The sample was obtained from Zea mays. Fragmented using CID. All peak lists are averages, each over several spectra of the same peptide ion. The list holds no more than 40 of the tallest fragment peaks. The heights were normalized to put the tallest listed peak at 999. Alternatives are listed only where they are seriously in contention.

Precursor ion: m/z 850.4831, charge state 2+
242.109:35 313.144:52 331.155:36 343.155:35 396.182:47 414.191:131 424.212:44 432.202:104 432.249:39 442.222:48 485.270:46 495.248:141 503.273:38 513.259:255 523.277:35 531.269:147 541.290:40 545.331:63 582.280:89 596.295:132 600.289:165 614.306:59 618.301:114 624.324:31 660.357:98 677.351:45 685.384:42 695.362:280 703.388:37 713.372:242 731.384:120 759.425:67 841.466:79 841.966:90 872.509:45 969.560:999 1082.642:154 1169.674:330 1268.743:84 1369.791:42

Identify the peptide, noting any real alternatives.
ATSATVSLPIVDLSLGR
Confidence: 99%

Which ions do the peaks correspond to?
969.560 (y9), 1169.674 (y11), 513.259 (b6-H2O), 713.372 (b8-H2O), 600.289 (b7-H2O), 1082.642 (y10), 531.269 (b6), 414.191 (b5-H2O), 731.384 (b8), 618.301 (b7), 432.202 (b5), 660.357 (y6), 841.966 (precursor-NH3^2), 1268.743 (y12), 841.466 (precursor-H2O^2), 759.425 (y7), 545.331 (y5), 313.144 (b4-H2O), 872.509 (y8), 1369.791 (y13), 432.249 (y4), 503.273 (a6), 703.388 (a8), 331.155 (b4), 242.109 (b3-H2O)

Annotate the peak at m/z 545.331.
It is y5 at m/z 545.331: the last 5 residues (LSLGR), charge 1+.

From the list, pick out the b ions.
b4, b5, b6, b7 and b8.